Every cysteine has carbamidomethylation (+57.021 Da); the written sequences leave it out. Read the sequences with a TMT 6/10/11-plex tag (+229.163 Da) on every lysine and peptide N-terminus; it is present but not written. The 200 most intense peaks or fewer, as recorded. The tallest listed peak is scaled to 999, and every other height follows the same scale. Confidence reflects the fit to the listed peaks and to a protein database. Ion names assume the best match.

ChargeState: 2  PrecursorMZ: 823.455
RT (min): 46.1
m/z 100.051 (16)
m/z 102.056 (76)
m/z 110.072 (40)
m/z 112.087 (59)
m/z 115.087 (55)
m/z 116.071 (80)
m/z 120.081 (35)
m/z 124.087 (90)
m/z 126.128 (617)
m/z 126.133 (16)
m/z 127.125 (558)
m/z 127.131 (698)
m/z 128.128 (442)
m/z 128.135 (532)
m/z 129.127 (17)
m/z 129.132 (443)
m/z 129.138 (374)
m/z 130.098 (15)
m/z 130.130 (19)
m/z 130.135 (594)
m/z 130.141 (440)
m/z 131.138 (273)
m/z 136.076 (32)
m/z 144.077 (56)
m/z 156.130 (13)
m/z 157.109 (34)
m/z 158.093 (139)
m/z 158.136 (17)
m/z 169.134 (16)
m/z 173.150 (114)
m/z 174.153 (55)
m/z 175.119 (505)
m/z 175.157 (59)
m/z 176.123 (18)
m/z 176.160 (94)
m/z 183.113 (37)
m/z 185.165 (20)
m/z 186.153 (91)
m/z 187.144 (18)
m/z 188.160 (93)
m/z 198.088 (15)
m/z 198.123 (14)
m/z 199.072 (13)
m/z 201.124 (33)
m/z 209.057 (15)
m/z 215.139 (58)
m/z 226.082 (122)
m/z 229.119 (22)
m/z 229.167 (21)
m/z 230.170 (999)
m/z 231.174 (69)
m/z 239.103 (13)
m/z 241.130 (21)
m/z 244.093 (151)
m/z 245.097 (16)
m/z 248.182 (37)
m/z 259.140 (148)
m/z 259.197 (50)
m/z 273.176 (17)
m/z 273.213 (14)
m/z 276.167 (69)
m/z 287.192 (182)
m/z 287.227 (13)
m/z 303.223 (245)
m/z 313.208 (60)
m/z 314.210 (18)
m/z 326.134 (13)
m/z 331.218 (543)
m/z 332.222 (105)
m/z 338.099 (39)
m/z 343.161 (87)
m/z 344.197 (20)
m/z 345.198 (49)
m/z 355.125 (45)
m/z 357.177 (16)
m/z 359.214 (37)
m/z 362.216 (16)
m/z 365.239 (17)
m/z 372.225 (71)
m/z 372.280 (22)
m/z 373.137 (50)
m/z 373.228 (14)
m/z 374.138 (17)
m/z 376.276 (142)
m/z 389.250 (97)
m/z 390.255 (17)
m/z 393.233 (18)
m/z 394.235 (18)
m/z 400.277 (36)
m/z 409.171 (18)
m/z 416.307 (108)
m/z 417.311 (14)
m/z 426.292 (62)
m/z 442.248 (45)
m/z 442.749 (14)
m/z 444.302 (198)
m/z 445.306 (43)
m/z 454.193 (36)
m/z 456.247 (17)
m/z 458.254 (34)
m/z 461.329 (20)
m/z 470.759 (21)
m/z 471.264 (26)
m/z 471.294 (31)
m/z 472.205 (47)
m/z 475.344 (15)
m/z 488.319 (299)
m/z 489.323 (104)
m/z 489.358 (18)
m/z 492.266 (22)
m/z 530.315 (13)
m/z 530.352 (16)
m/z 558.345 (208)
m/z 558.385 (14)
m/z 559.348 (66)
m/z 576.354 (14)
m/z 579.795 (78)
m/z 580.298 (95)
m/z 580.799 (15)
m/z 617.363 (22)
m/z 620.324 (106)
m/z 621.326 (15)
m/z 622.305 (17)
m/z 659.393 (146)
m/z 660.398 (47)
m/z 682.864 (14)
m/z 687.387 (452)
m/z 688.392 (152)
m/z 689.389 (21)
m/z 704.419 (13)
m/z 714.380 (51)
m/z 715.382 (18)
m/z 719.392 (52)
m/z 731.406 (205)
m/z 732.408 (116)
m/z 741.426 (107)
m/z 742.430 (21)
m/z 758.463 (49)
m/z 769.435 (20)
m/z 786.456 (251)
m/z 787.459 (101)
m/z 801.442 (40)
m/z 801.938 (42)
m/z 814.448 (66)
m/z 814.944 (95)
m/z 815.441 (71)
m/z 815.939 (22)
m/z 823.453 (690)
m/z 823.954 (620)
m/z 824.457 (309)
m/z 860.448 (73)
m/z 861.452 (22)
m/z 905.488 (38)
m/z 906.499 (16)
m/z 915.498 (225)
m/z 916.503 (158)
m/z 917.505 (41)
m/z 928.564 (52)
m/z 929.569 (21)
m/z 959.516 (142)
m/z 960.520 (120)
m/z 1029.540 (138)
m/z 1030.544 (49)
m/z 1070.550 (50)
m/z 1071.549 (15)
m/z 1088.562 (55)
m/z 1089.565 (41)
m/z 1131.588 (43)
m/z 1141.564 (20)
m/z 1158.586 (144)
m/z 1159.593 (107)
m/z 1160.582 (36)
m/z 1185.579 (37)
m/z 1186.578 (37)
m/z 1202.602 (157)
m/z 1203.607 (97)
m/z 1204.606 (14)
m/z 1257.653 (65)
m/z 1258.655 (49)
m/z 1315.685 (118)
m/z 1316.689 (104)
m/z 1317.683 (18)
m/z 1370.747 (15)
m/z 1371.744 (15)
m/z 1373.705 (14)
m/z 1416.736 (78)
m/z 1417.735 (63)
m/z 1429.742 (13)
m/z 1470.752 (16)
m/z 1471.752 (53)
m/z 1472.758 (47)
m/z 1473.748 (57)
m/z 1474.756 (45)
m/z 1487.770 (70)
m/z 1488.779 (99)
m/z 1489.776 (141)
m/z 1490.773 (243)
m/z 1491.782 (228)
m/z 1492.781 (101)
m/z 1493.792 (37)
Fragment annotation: 175.119 -> y1 +R | 276.167 -> y2 +T | 389.250 -> y3 +L | 488.319 -> y4 +V | 617.363 -> y5 +Q(+0.98) | 731.406 -> y6 +N | 860.448 -> y7 +E | 959.516 -> y8 +V | 1088.562 -> y9 +E | 1202.602 -> y10 +N | 1315.685 -> y11 +I | 331.218 -> b1 +T | 444.302 -> b2 +I | 558.345 -> b3 +N | 687.387 -> b4 +E | 786.456 -> b5 +V | 915.498 -> b6 +E | 1029.540 -> b7 +N | 1158.586 -> b8 +Q(+0.98) | 1257.653 -> b9 +V | 1370.747 -> b10 +L | 157.109 -> y1-H2O | 158.093 -> y1-NH3 | 259.140 -> y2-NH3 | 372.225 -> y3-NH3 | 471.294 -> y4-NH3 | 714.380 -> y6-NH3 | 1070.550 -> y9-H2O | 1185.579 -> y10-NH3 | 426.292 -> b2-H2O | 769.435 -> b5-NH3 | 1141.564 -> b8-NH3 | 303.223 -> a1 | 416.307 -> a2 | 530.352 -> a3 | 659.393 -> a4 | 758.463 -> a5 | 814.448 -> p-H2O++ | 814.944 -> p-NH3++ | 823.453 -> p++ | 187.144 -> int LT-CO | 201.124 -> int EV-CO | 215.139 -> int LT | 226.082 -> int NE-H2O | 229.119 -> int EV | 244.093 -> int NE | 314.210 -> int VLT | 343.161 -> int NEV | 355.125 -> int ENQ(+0.98)-H2O | 357.177 -> int INE | 373.137 -> int ENQ(+0.98) | 456.247 -> int INEV | 472.205 -> int NEVE | 102.056 -> imm E | 112.087 -> imm R-NH3 | 230.170 -> intact tag | 126.128 -> reporter | 126.133 -> reporter | 127.125 -> reporter | 127.131 -> reporter | 128.128 -> reporter | 128.135 -> reporter | 129.127 -> reporter | 129.132 -> reporter | 129.138 -> reporter | 130.130 -> reporter | 130.135 -> reporter | 130.141 -> reporter | 131.138 -> reporter | 176.123 -> y1 isotope | 231.174 -> intact tag isotope | 245.097 -> int NE isotope | 332.222 -> b1 isotope | 373.228 -> y3-NH3 isotope | 374.138 -> int ENQ(+0.98) isotope | 390.255 -> y3 isotope | 417.311 -> a2 isotope | 445.306 -> b2 isotope | 489.323 -> y4 isotope | 559.348 -> b3 isotope | 660.398 -> a4 isotope | 688.392 -> b4 isotope | 689.389 -> b4 2nd isotope | 715.382 -> y6-NH3 isotope | 732.408 -> y6 isotope | 787.459 -> b5 isotope | 815.441 -> p-NH3++ isotope | 815.939 -> p-NH3++ 2nd isotope | 823.954 -> p++ isotope | 824.457 -> p++ 2nd isotope | 861.452 -> y7 isotope | 916.503 -> b6 isotope | 917.505 -> b6 2nd isotope | 960.520 -> y8 isotope | 1030.544 -> b7 isotope | 1071.549 -> y9-H2O isotope | 1089.565 -> y9 isotope | 1159.593 -> b8 isotope | 1186.578 -> y10-NH3 isotope | 1203.607 -> y10 isotope | 1204.606 -> y10 2nd isotope | 1258.655 -> b9 isotope | 1316.689 -> y11 isotope | 1317.683 -> y11 2nd isotope | 1371.744 -> b10 isotope
Leading candidate: TINEVENQ(+0.98)VLTR, almost certain
PTMs: deamidation on Q8
Elemental formula: C67[13C]4H121N18[15N]O25
Monoisotopic mass: 1644.8886 Da
Matched intensity: 78%
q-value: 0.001
From protein: Alpha-actinin-3 (Actn3, O88990)
Protein positions: 740-751
Measured neutral mass: 1644.895 Da
Residues the ladder does not order: none

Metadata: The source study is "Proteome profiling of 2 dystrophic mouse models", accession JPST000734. Sample: Mus musculus. The sample: strain: C57BL/6 background; material: tibialis anterior muscle; health: mixed: healthy and Duchenne muscular dystrophy models; time: 80 weeks of age; multiplexed genotypes: wild type, mdx, mdx52 (3 mice each); fraction: IEF fraction 35. Enzyme used for proteolysis: trypsin. The measurements used Q Exactive as the mass spectrometer and HCD for fragmentation.